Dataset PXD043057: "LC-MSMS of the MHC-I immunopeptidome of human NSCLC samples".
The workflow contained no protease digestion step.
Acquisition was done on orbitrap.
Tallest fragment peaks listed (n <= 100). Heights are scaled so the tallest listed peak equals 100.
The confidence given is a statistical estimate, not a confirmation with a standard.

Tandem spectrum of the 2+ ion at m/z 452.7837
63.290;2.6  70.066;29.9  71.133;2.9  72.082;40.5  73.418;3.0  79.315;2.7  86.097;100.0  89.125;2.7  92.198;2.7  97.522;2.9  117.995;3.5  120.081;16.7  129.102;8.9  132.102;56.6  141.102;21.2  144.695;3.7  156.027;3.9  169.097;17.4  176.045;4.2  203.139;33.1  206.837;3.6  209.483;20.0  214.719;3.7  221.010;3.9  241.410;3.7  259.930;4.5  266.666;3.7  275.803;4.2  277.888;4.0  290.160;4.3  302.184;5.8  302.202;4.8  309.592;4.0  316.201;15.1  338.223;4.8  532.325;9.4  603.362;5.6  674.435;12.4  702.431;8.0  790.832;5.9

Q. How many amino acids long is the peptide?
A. 9 residues in total.

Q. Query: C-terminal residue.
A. That is leucine or isoleucine (L/I).

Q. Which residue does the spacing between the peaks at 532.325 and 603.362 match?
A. With a residue mass of 71.037, alanine (A) matches the gap of 71.037.

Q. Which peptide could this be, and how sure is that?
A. APILHAVAL
P(correct): 0.95

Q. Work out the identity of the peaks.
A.
P immonium 70.066
V immonium 72.082
L/I immonium 86.097
y1 132.102
a2 141.102
b2 169.097
y2 203.139
b5++ 266.666
b6++ 302.184
b5 532.325
b6 603.362
a7 674.435
b7 702.431

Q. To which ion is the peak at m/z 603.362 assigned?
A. The ion observed at m/z 603.362 is b6. It represents the first 6 residues (APILHA), charge 1+.

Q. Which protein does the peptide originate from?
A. HEAT repeat-containing protein 5B (HEATR5B, Q9P2D3), residues 1529 to 1537.

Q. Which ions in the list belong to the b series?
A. b2, b5, b6 and b7.

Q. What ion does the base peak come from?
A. The ion observed at m/z 86.097 is L/I immonium. It represents the immonium ion of leucine or isoleucine.